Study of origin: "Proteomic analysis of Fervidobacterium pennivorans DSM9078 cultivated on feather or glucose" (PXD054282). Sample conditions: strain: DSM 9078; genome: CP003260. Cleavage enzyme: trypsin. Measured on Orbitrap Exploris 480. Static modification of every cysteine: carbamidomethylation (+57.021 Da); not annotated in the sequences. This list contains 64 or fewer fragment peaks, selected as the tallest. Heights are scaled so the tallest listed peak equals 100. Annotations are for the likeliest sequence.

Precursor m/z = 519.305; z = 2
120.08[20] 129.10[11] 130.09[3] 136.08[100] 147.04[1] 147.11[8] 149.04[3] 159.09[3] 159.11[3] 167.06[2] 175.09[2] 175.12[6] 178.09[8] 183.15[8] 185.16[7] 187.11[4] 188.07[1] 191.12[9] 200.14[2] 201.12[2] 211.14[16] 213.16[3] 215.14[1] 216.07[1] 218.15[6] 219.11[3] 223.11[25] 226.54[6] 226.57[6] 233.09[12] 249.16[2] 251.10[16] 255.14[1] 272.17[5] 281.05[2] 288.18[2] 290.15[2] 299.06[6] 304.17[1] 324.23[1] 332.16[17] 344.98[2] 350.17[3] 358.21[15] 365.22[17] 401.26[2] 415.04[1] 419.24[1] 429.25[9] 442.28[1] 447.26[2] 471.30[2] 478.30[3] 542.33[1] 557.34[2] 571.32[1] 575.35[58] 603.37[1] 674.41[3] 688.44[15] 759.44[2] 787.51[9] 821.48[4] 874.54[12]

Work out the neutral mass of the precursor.
Neutral mass = 2 × (m/z − 1.00728) = 1036.595 Da.

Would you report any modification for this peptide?
No modifications to list.

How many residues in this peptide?
Residue count: 9.

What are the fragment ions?
147.11 y1 +K
218.15 y2 +A
365.22 y3 +F
478.30 y4 +L
575.35 y5 +P
288.18 y5^2
688.44 y6 +I
787.51 y7 +V
874.54 y8 +S
251.10 b2 +YS
350.17 b3 +V
129.10 y1-H2O
130.09 y1-NH3
200.14 y2-H2O
201.12 y2-NH3
233.09 b2-H2O
332.16 b3-H2O
223.11 a2
159.11 SV-CO internal
183.15 IP-CO internal
185.16 VI-CO internal
187.11 SV internal
191.12 FA-CO internal
211.14 IP internal
213.16 VI internal
219.11 FA internal
324.23 IPL internal
358.21 PLF internal
429.25 PLFA internal
471.30 IPLF internal
120.08 immonium F
136.08 immonium Y

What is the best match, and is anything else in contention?
* YSVIPLFAK [0.99]

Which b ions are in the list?
b2 and b3.

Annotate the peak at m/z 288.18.
m/z 288.18 is due to y5^2, that is, the last 5 residues (PLFAK), charge 2+.